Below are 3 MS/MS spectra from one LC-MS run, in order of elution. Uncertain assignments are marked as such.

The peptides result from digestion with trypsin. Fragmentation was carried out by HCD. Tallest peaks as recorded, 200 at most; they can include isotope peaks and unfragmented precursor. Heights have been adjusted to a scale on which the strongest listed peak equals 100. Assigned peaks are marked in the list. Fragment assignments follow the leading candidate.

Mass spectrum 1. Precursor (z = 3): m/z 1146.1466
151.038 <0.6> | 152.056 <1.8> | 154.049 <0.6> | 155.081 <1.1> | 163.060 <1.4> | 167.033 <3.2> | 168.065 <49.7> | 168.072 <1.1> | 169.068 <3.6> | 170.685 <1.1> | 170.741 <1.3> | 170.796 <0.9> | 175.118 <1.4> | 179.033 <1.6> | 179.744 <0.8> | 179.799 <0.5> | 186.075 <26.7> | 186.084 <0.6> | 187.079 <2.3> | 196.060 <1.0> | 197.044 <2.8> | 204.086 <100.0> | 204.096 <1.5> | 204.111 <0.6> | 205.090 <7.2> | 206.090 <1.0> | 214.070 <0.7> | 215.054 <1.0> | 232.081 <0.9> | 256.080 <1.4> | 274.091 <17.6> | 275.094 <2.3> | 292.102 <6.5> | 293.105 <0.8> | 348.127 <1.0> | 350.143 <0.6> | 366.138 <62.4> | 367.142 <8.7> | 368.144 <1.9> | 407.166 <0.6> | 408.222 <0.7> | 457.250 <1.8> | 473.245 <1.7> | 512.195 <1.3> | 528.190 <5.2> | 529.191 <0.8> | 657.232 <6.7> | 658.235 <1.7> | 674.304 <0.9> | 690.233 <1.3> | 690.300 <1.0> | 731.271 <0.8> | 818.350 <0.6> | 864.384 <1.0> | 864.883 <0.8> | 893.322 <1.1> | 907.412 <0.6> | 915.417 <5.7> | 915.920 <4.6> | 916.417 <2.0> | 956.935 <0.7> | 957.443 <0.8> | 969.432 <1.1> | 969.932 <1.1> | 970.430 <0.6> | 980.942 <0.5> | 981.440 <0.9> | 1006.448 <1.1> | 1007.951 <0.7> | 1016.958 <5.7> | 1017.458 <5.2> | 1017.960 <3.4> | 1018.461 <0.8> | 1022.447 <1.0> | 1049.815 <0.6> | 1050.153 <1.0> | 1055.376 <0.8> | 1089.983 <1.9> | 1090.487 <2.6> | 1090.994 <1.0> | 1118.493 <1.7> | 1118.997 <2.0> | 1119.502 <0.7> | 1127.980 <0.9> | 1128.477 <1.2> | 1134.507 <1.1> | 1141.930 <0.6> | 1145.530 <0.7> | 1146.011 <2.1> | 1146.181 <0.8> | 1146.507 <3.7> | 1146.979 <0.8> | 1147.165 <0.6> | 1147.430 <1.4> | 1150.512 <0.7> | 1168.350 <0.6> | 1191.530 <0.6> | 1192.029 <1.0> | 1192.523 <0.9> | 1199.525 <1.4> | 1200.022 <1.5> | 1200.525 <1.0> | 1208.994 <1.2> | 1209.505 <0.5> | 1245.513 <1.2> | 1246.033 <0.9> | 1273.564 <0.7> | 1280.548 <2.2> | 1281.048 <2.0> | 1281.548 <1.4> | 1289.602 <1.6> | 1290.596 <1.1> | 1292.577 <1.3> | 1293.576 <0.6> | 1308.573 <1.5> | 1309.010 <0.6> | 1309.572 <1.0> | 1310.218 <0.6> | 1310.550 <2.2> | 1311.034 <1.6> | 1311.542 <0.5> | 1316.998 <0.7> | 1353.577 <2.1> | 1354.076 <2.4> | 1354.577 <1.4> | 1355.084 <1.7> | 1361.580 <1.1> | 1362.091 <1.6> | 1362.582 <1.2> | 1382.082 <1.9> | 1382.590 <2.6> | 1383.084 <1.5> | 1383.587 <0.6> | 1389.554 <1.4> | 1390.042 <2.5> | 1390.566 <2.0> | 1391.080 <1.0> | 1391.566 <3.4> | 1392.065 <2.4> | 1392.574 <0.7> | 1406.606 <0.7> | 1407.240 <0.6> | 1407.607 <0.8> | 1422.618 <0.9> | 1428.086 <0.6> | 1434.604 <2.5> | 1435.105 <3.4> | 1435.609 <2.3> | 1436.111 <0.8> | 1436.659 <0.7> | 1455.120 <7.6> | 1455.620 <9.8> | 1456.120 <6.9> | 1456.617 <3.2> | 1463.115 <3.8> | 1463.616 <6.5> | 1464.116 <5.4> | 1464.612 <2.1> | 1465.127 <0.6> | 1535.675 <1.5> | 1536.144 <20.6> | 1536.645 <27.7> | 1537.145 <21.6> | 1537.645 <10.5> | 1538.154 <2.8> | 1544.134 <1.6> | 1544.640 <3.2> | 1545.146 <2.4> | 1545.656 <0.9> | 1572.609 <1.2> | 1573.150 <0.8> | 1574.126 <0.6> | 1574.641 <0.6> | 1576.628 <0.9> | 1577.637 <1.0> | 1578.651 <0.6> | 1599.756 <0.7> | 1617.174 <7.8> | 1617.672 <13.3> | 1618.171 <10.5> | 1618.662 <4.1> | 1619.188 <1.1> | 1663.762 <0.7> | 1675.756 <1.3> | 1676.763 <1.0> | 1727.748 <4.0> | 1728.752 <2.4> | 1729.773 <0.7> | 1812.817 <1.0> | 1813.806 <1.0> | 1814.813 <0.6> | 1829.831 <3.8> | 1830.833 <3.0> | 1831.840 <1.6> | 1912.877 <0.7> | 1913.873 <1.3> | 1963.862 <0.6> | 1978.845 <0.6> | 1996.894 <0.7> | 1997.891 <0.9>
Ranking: none found

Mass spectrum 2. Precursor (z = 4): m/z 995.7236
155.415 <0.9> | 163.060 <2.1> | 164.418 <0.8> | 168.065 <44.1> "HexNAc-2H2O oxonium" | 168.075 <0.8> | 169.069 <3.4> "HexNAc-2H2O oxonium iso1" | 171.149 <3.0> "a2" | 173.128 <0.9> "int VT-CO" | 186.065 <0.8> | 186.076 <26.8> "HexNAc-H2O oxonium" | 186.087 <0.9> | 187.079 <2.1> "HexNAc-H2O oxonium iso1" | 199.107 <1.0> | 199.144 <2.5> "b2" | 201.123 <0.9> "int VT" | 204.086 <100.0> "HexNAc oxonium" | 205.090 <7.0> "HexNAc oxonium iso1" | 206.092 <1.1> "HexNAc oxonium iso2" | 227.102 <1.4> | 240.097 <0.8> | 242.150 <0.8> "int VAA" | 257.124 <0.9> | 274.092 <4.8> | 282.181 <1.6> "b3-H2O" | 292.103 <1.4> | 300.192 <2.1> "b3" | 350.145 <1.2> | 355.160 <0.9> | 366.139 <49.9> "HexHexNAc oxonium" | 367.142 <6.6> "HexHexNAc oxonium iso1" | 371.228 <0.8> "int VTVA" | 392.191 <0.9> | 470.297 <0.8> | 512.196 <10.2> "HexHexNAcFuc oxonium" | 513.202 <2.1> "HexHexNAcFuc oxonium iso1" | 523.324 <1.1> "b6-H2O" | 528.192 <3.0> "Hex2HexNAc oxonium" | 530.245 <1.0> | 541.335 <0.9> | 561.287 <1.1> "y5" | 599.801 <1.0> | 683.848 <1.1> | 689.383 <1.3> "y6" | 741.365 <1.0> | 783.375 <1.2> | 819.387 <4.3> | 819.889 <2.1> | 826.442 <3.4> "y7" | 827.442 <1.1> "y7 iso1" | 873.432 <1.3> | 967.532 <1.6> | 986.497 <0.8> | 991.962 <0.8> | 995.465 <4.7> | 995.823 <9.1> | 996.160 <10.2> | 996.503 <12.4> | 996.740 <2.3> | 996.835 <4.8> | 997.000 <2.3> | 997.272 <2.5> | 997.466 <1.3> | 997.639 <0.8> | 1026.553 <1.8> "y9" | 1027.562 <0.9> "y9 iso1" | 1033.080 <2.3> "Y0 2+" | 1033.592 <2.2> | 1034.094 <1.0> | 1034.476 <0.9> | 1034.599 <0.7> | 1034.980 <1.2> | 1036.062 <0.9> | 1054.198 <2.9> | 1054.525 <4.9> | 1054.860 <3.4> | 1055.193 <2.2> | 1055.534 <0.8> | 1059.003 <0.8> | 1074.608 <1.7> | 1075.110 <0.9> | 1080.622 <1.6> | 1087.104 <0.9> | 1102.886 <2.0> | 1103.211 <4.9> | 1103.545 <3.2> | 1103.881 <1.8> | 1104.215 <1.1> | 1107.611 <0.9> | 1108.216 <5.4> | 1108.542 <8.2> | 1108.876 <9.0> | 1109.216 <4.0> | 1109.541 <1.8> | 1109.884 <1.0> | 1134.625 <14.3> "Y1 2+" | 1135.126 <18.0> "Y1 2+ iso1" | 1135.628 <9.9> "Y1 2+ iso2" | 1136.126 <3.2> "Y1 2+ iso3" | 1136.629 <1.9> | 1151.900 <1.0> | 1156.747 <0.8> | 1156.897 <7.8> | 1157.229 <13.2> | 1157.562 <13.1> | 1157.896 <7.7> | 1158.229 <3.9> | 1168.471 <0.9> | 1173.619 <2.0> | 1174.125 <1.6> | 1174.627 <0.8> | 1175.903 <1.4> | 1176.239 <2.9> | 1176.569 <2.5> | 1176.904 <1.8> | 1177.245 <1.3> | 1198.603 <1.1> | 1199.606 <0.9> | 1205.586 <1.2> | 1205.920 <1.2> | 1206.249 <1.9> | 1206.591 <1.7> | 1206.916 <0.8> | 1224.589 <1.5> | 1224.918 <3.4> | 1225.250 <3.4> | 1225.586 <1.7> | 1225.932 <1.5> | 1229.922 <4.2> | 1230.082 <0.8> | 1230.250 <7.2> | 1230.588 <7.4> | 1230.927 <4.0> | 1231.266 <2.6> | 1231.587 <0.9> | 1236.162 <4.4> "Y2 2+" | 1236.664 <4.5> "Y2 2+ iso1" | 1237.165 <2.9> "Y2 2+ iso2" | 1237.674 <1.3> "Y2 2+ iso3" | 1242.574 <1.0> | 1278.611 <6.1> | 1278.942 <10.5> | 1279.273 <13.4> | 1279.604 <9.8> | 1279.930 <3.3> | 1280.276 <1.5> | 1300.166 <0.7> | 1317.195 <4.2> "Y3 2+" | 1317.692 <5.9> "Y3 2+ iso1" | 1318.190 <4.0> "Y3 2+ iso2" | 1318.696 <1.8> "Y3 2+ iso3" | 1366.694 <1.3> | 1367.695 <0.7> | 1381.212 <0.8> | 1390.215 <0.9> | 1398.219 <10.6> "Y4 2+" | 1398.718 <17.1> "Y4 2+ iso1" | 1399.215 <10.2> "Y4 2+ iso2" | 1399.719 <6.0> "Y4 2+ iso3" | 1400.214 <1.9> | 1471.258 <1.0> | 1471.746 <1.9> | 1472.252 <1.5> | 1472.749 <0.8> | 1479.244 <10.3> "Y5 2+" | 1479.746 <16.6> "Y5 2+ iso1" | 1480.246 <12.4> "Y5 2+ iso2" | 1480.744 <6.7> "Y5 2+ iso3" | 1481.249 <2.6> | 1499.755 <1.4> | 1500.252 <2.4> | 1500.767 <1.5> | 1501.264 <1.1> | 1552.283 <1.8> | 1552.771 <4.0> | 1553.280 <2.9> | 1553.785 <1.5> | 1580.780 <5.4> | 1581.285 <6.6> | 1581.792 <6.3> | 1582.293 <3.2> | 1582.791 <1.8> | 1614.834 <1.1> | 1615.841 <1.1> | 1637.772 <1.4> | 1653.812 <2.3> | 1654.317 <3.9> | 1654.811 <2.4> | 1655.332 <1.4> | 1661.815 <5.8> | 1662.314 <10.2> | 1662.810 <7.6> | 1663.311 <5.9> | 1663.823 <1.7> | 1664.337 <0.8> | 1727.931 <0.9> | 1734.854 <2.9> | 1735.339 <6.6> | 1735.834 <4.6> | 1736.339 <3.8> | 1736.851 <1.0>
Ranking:
1. VVTVAALGTNISIHKDEIGK with an N-glycan of about 1915 Da, composition not settled (90%)

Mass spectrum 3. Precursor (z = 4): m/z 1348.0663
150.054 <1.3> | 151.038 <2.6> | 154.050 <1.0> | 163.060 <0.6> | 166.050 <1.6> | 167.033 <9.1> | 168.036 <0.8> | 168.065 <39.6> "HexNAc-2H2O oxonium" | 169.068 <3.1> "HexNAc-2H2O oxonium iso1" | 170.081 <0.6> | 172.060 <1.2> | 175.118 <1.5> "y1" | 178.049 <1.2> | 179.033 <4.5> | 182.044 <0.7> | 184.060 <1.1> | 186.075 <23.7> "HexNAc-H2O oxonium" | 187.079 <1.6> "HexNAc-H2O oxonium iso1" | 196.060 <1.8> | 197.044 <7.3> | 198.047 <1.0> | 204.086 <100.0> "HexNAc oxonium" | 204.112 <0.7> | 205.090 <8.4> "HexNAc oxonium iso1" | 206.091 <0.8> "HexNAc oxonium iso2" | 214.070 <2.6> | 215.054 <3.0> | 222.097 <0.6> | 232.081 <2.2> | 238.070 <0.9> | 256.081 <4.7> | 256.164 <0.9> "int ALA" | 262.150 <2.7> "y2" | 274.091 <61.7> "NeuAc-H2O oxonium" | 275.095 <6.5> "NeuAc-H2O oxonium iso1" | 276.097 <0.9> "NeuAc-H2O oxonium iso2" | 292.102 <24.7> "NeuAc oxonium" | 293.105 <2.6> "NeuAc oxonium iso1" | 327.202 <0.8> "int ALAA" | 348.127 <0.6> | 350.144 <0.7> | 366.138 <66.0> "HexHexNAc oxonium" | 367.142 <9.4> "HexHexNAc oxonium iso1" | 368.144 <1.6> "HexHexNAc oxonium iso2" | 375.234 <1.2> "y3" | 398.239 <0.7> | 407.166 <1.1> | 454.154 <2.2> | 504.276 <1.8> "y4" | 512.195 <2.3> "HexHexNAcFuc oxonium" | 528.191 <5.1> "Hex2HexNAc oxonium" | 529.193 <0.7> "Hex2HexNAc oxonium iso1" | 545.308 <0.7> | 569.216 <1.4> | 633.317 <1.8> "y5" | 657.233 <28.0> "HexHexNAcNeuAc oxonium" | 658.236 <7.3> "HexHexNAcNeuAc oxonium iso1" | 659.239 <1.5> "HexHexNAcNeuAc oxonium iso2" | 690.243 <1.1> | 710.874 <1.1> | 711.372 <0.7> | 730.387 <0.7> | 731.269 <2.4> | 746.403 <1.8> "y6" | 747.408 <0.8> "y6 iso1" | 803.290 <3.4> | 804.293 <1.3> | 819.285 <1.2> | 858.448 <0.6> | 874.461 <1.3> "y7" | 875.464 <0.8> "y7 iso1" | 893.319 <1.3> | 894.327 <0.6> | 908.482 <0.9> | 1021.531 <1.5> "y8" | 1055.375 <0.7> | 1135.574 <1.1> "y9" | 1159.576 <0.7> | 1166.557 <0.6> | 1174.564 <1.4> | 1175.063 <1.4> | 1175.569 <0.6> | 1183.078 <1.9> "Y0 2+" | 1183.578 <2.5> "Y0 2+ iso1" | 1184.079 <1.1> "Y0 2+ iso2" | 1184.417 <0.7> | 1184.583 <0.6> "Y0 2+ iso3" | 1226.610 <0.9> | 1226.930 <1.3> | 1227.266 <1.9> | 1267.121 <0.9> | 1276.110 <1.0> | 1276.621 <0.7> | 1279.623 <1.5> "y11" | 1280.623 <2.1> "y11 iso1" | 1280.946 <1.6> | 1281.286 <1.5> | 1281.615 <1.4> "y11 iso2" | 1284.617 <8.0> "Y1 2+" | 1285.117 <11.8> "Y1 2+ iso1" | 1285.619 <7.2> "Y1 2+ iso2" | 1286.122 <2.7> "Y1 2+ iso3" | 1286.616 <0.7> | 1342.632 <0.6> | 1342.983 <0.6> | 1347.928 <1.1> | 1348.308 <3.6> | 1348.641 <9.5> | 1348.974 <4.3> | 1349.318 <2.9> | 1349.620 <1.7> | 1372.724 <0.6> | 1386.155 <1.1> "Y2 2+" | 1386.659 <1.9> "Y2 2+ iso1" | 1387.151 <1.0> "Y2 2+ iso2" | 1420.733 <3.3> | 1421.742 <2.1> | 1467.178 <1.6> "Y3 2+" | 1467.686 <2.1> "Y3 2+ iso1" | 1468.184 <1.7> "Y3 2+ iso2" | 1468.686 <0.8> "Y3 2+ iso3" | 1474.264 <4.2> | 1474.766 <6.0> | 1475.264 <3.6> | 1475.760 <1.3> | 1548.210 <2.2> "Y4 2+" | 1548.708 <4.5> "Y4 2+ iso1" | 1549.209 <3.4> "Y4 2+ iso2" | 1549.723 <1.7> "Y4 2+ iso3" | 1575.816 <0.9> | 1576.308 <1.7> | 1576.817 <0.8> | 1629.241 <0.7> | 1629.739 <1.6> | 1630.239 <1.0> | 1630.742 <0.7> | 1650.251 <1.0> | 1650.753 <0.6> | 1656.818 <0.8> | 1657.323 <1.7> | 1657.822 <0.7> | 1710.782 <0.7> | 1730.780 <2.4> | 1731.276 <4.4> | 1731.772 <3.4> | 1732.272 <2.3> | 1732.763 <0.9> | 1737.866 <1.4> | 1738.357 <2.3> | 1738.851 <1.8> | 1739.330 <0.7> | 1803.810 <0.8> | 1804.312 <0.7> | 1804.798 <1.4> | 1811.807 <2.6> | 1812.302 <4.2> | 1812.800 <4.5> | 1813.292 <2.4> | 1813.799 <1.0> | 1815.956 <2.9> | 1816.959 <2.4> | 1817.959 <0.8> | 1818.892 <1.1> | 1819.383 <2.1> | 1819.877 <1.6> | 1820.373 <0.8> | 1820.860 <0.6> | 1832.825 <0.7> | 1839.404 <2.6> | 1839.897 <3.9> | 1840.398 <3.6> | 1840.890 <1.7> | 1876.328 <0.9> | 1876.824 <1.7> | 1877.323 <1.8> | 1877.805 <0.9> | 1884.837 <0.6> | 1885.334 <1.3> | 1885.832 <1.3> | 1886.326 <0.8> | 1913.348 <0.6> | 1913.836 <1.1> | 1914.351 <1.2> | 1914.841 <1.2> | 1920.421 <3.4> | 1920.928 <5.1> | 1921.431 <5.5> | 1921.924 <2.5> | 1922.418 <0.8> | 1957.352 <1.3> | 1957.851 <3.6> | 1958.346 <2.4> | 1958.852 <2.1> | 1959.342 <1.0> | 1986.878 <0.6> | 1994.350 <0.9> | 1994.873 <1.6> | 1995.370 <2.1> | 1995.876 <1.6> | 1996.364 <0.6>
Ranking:
1. AALAAFNAQNNGSNFQLEEISR carrying about 3024 Da of N-glycan of unsettled composition (90%)